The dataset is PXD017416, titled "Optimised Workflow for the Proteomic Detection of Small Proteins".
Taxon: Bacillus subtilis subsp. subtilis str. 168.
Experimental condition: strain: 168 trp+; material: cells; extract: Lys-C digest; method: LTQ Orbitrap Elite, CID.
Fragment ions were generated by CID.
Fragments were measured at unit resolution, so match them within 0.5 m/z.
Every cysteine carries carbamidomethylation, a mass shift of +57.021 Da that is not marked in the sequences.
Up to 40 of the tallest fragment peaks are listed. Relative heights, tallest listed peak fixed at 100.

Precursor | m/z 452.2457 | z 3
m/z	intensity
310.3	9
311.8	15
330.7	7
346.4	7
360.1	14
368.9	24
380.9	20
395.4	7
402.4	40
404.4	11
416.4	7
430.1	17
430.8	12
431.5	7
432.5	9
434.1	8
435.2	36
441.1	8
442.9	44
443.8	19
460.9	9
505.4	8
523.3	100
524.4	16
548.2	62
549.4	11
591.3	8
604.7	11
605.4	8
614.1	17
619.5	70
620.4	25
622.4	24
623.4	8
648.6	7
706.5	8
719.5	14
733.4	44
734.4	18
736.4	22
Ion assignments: y4 (523.3); y5 +V (622.4); y5++ (311.8); y6 +N (736.4); y6++ (368.9); y7++ +A (404.4); y8++ +L (460.9); b3 +RYD (435.2); b4 +L (548.2); b5 +A (619.5); b6 +N (733.4); y4-H2O (505.4); b5++ or y2 (310.3); y4 M+1 (524.4); b4 M+1 (549.4); b5 M+1 (620.4); y5 M+1 (623.4); b6 M+1 (734.4)
Peptide matches:
1. RYDLANVGRYK (confidence 99%)
Calculated monoisotopic mass: 1353.7153 Da
Mass error: -0.0 ppm
Protein: DNA-directed RNA polymerase subunit beta (rpoB, P37870)
Protein positions: 264-274
Observed mass: 1353.715 Da
Residues the ladder does not order: R1-D3, G8-K11